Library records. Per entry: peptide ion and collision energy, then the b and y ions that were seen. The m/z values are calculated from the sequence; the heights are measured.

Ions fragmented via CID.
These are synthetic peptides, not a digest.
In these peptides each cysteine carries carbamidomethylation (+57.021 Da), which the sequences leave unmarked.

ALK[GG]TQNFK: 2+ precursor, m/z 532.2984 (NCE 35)
185.128: 4 [b2]
264.661: 2 [b4^2]
294.181: 6 [y2]
385.711: 1 [b6^2]
408.224: 8 [y3]
427.266: 38 [b3]
440.238: 100 [y6^2]
459.246: 2 [b7^2]
496.780: 12 [y7^2]
536.283: 2 [y4]
637.330: 54 [y5]
656.373: 3 [b5]
770.416: 4 [b6]
879.468: 23 [y6]
917.484: 6 [b7]

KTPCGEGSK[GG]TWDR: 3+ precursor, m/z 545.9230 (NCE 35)
175.119: 4 [y1]
230.150: 5 [b2]
289.140: 1 [y4^2]
290.146: 4 [y2]
410.209: 10 [y5^2]
453.725: 4 [y6^2]
476.225: 15 [y3]
482.236: 15 [y7^2]
487.233: 3 [b4]
530.248: 11 [b9^2]
575.268: 6 [y9^2]
577.273: 32 [y4]
580.772: 6 [b10^2]
655.283: 6 [y10^2]
673.297: 9 [b6]
703.810: 100 [y11^2]
730.319: 4 [b7]
731.325: 11 [b12^2]
754.333: 25 [y12^2]
817.351: 4 [b8]
819.411: 3 [y5]
963.464: 2 [y7]
1149.528: 1 [y9]

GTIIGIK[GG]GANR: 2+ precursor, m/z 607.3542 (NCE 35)
175.119: 1 [y1]
272.160: 12 [b3]
289.162: 8 [y2]
330.183: 2 [y5^2]
360.199: 4 [y3]
385.245: 12 [b4]
386.725: 3 [y6^2]
415.236: 7 [y7^2]
417.220: 72 [y4]
442.266: 7 [b5]
463.277: 4 [b9^2]
471.778: 45 [y8^2]
520.298: 1 [b10^2]
528.320: 19 [y9^2]
555.350: 13 [b6]
578.844: 5 [y10^2]
659.358: 44 [y5]
772.442: 19 [y6]
797.488: 28 [b7]
829.464: 100 [y7]
854.509: 3 [b8]
925.547: 9 [b9]
942.548: 15 [y8]
1039.589: 5 [b10]